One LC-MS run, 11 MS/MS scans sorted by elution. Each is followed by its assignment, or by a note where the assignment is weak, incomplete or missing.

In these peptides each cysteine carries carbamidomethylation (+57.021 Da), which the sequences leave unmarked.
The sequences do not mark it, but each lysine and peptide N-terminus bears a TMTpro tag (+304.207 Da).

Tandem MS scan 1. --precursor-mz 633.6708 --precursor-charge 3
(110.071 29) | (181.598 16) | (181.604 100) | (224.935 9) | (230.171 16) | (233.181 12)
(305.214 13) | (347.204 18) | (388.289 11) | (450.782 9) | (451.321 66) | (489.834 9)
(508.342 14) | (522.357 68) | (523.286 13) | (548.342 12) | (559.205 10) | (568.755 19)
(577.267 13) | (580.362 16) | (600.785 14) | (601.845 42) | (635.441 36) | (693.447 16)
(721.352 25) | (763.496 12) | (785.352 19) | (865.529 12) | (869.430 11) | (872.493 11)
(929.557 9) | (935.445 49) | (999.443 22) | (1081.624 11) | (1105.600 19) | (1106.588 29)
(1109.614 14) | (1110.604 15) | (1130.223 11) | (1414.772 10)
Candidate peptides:
1) SMM[Oxidation]DVDHQIAK (prob. 95%)
Source protein: T-complex protein 1 subunit epsilon (Cct5, P80316)
Protein's organism: Mus musculus
Peptide ends: one end was not made by the enzyme
Fragment assignments:
110.071: immonium H
305.214: whole tag
450.782: y5^2+
451.321: y1
522.357: y2
523.286: b2
568.755: b7^2+
635.441: y3
721.352: b4-64
763.496: y4
785.352: b4
935.445: b6-64
999.443: b6

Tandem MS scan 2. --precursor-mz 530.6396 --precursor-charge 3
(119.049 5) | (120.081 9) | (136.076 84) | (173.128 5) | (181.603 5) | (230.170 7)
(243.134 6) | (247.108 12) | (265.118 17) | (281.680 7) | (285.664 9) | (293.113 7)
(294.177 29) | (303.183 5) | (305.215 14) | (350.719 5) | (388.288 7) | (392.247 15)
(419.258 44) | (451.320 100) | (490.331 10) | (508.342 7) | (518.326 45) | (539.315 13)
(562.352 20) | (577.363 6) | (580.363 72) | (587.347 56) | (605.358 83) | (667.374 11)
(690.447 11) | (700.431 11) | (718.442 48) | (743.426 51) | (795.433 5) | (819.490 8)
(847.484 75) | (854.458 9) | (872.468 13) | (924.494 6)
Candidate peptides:
1) NVSLEYEK (prob. 99%)
Peptide ends: one end was not made by the enzyme
Fragment assignments:
136.076: immonium Y
243.134: internal LE
265.118: internal EY-28
281.680: y2-18^2+
293.113: internal EY
305.215: whole tag
419.258: b1
451.320: y1
490.331: a2
518.326: b2
562.352: y2-18
577.363: a3
580.363: y2
587.347: b3-18
605.358: b3
690.447: a4
700.431: b4-18
718.442: b4
743.426: y3
819.490: a5
847.484: b5
854.458: y4-18
872.468: y4

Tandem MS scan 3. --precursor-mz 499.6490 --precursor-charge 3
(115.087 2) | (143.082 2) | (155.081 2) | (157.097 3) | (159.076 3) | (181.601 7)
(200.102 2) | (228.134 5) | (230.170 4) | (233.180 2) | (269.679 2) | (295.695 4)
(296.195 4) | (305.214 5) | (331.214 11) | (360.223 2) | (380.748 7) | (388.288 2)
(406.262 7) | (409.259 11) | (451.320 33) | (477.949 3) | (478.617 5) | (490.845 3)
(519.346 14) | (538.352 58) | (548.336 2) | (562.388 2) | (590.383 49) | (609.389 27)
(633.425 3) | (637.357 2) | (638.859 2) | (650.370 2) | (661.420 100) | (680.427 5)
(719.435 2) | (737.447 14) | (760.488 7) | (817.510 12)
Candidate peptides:
1) TLAAVGAASK (prob. 99%)
Source protein: Talin-1 (Tln1, P26039)
Protein's organism: Mus musculus
Peptide ends: one end was not made by the enzyme
Fragment assignments:
115.087: internal AA-28
143.082: internal AA
157.097: internal VG
159.076: internal AS
200.102: internal GAA
228.134: internal AVG
269.679: y2^2+
296.195: y3-18^2+
305.214: whole tag
360.223: y5-18^2+
406.262: b1
451.320: y1
519.346: b2
538.352: y2
562.388: a3
590.383: b3
609.389: y3
633.425: a4
661.420: b4
680.427: y4
719.435: y5-18
737.447: y5
760.488: b5
817.510: b6

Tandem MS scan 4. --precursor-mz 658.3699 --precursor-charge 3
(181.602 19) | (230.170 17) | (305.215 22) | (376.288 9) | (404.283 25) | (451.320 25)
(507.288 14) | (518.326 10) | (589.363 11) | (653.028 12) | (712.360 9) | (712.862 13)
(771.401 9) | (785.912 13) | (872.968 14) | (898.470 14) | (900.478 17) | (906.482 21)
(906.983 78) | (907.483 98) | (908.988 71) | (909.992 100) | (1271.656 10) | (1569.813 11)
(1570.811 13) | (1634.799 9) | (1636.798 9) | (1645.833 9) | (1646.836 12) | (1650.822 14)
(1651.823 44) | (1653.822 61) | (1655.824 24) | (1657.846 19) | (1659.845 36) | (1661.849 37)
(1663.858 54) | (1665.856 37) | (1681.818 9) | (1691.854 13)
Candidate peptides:
1) VNAIEEVNNNVK with a sodium ion in place of a proton (+21.982 Da); the site is not settled (prob. 40%)
2) other (prob. 60%)
Fragment assignments:
305.215: whole tag
376.288: a1
404.283: b1
451.320: y1
518.326: b2
589.363: b3
1271.656: y8
1569.813: y11
1570.811: y11 M+1

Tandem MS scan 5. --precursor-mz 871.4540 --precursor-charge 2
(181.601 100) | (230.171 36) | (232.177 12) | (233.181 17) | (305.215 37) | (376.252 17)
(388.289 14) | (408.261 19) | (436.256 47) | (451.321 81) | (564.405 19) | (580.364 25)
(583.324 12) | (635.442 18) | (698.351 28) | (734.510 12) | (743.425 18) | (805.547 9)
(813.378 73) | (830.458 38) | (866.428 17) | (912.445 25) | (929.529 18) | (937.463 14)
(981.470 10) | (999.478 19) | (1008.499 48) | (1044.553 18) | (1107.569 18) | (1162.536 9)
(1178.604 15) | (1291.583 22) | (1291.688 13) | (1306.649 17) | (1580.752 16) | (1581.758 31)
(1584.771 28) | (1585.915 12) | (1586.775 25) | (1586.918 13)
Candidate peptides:
1) MFDDVSYEK (prob. 99%)
Peptide ends: one end was not made by the enzyme
Fragment assignments:
305.215: whole tag
408.261: a1
436.256: b1
451.321: y1
580.364: y2
583.324: b2
698.351: b3
743.425: y3
813.378: b4
830.458: y4
912.445: b5
929.529: y5
981.470: b6-18
999.478: b6
1044.553: y6
1162.536: b7
1291.583: b8
1306.649: y8

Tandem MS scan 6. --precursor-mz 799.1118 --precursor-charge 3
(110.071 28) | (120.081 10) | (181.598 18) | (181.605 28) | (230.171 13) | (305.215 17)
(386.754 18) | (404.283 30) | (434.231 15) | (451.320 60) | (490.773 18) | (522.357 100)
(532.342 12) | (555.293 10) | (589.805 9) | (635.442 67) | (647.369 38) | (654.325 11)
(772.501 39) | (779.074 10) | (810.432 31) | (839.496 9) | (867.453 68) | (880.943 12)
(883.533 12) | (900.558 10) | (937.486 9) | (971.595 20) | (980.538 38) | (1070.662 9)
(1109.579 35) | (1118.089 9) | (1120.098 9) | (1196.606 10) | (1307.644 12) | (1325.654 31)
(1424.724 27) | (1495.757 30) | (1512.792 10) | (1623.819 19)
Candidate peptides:
1) VQDYGLESEVAQHLAK (prob. 99%)
Source protein: Glycerol-3-phosphate dehydrogenase, mitochondrial (Gpd2, Q64521)
Protein's organism: Mus musculus
Peptide ends: one end was not made by the enzyme
Fragment assignments:
110.071: immonium H
305.215: whole tag
386.754: y4^2+
404.283: b1
451.320: y1
522.357: y2
532.342: b2
635.442: y3
647.369: b3
772.501: y4
810.432: b4
867.453: b5
880.943: b13^2+
883.533: y5-17
900.558: y5
937.486: b14^2+
971.595: y6
980.538: b6
1070.662: y7
1109.579: b7
1196.606: b8
1307.644: b9-18
1325.654: b9
1424.724: b10
1495.757: b11
1623.819: b12

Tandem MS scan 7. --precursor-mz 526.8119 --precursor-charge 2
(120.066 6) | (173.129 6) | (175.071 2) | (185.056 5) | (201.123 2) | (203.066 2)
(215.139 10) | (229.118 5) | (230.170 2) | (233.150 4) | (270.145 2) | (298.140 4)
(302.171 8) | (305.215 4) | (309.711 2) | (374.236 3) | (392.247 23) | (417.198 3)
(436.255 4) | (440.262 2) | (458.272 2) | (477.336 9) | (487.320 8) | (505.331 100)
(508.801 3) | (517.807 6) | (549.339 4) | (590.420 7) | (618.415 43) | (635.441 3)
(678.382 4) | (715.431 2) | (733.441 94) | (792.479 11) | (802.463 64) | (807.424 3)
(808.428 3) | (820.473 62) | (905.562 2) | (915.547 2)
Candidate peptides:
1) SLIDSLT (prob. 95%)
Peptide ends: one end was not made by the enzyme
Fragment assignments:
120.066: y1
173.129: internal SL-28
175.071: internal DS-28
185.056: internal DS-18
201.123: internal SL
203.066: internal DS
215.139: y2-18
229.118: internal ID
233.150: y2
302.171: y3-18
305.215: whole tag
392.247: b1
417.198: y4-18
477.336: a2
487.320: b2-18
505.331: b2
517.807: parent-18^2+
590.420: a3
618.415: b3
715.431: b4-18
733.441: b4
792.479: a5
802.463: b5-18
820.473: b5
915.547: b6-18

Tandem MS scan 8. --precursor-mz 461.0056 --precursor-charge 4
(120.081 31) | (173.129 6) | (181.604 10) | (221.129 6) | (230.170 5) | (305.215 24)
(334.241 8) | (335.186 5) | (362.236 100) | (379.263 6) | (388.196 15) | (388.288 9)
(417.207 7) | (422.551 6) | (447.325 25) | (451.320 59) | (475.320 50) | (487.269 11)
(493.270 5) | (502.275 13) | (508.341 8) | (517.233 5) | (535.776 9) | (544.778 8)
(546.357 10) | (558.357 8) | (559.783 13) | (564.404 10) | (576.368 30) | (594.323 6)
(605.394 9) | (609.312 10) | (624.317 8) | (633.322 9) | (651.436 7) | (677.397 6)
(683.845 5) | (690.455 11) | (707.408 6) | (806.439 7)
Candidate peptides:
1) GITFDSGGISIK and a calcium ion in place of two protons (+37.947 Da), position not fixed by the fragments (prob. 90%)
Source protein: Cytosol aminopeptidase (Lap3, Q9CPY7)
Protein's organism: Mus musculus
Fragment assignments:
120.081: immonium F
305.215: whole tag
334.241: a1
362.236: b1
447.325: a2
451.320: y1
475.320: b2
558.357: b3-18
559.783: y8^2+
564.404: y2
576.368: b3
624.317: y9-18^2+
633.322: y9^2+
651.436: y3
683.845: y10^2+

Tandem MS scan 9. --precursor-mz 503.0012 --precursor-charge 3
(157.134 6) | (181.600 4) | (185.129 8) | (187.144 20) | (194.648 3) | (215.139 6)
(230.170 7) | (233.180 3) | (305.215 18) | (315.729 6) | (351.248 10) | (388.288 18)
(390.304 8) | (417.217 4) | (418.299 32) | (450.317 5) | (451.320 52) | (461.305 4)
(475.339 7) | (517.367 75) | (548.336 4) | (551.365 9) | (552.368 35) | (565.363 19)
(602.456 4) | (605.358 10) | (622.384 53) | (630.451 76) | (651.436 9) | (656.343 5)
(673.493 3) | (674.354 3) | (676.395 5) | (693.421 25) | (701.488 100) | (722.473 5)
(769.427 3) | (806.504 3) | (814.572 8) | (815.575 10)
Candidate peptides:
1) IVIALAGNK (prob. 99%)
Peptide ends: one end was not made by the enzyme
Fragment assignments:
157.134: internal IA-28
185.129: internal IA
305.215: whole tag
390.304: a1
418.299: b1
451.320: y1
517.367: b2
548.336: y2-17
565.363: y2
602.456: a3
605.358: y3-17
622.384: y3
630.451: b3
673.493: a4
676.395: y4-17
693.421: y4
701.488: b4
806.504: y5
814.572: b5

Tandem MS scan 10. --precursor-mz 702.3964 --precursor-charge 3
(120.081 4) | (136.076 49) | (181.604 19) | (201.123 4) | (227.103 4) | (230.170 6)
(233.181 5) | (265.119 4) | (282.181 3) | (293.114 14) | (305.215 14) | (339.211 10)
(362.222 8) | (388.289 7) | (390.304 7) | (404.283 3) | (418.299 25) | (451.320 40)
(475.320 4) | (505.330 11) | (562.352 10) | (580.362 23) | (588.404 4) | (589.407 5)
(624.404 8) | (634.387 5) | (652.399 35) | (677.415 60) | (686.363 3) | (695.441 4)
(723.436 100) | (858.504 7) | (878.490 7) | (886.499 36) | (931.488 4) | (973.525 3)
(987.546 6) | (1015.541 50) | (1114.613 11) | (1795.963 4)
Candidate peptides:
1) ISFAYEVLSNPEK (prob. 99%)
Source protein: DnaJ homolog subfamily A member 2 (Dnaja2, Q9QYJ0)
Protein's organism: Mus musculus
Peptide ends: one end was not made by the enzyme
Fragment assignments:
120.081: immonium F
136.076: immonium Y
201.123: internal LS
227.103: internal PE
265.119: internal YE-28
293.114: internal YE
305.215: whole tag
339.211: y3^2+
390.304: a1
418.299: b1
451.320: y1
505.330: b2
562.352: y2-18
580.362: y2
624.404: a3
634.387: b3-18
652.399: b3
677.415: y3
695.441: a4
723.436: b4
858.504: a5
878.490: y5
886.499: b5
987.546: a6
1015.541: b6
1114.613: b7

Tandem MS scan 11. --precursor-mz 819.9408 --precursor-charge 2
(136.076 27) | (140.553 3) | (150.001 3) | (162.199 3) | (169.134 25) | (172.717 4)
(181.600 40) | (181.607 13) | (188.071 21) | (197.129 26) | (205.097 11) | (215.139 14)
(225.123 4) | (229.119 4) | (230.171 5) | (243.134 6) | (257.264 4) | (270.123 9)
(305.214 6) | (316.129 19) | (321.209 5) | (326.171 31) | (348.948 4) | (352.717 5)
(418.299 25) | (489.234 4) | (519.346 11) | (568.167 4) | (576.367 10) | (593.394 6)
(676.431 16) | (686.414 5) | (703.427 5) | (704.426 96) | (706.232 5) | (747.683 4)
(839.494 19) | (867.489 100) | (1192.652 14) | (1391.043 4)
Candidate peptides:
1) LTGQYPVELEW (prob. 99%)
Source protein: Amidophosphoribosyltransferase (Ppat, Q8CIH9)
Protein's organism: Mus musculus
Peptide ends: one end was not made by the enzyme
Fragment assignments:
136.076: immonium Y
169.134: internal PV-28
197.129: internal PV
205.097: y1
215.139: internal EL-28
225.123: internal EL-18
229.119: internal VE
243.134: internal EL
305.214: whole tag
316.129: y2-18
326.171: internal PVE
418.299: b1
489.234: internal YPVE
519.346: b2
576.367: b3
676.431: a4
686.414: b4-18
704.426: b4
839.494: a5
867.489: b5
1192.652: b8

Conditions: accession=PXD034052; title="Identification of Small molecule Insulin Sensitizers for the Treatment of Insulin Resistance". The specimen is from Mus musculus. Conditions of this sample: multiplex: pooled TMTpro-16plex channels of mixed experimental conditions. The enzyme used for digestion was trypsin. The spectra come from Orbitrap Eclipse, and fragmentation was by HCD.